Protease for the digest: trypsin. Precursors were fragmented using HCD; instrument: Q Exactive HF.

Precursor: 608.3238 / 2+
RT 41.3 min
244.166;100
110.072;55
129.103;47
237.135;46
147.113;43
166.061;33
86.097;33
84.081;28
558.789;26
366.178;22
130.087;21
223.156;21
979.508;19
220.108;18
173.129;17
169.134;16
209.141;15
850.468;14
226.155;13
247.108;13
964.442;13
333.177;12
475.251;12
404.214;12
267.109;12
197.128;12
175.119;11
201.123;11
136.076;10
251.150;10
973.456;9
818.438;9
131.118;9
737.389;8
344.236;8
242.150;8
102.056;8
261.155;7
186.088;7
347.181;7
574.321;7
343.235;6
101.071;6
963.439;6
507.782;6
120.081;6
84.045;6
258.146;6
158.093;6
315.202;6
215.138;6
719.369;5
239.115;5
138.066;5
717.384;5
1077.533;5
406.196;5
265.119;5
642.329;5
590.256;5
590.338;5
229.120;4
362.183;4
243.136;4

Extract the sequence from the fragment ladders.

For the precursor at m/z 608.3238 in charge state 2+, the neutral mass is 1214.633 Da.

Reading the y ions from the C-terminus, with water plus a proton (19.018) as the start:
y1 147.113: +128.095 = K
y(n) 333.177: +186.064 = maybe W, or A + D, or E + G; order not shown
y(n) 404.214: +71.037 = A
y(n) 475.251: +71.037 = A
y(n) 574.321: +99.070 = V
y(n) 737.389: +163.068 = Y
y(n) 850.468: +113.079 = L/I
y(n) 979.508: +129.040 = E
Between the last y ion and the whole peptide (MH+): 236.13 = maybe H + V; order not shown

From a start of one proton (1.007), the b ions read from the N-terminal end:
b2 237.135: +236.128 = maybe H + V; order not shown
b3 366.178: +129.043 = E
b5 642.329: +276.151 = maybe L/I + Y; order not shown

Together the steps give <gap 236.128>ELYVAA<gap 186.064>K, with each open stretch written as its mass. L stands for leucine or isoleucine, which have the same mass.

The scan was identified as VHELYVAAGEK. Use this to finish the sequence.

Gap 236.128 -> VH (236.127)
Gap 186.064 -> GE (186.064)
Total: 1214.630 Da calculated, 1214.633 Da from the precursor.

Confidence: 99%
Peak annotations:
ion	m/z
immonium E-H2O	84.045
immonium K-NH3	84.081
immonium L/I	86.097
immonium E	102.056
immonium H	110.072
y1-H2O	129.103
y1-NH3	130.087
immonium Y	136.076
y1	147.113
a2	209.141
int. EL-CO	215.138
b2	237.135
int. HE-CO	239.115
int. VAA	242.150
int. EL	243.136
y2-H2O	258.146
int. HE	267.109
y3	333.177
b3	366.178
y4	404.214
int. ELY	406.196
y5	475.251
y10^2	558.789
y6	574.321
b5	642.329
y7-H2O	719.369
y7	737.389
y8	850.468
y9	979.508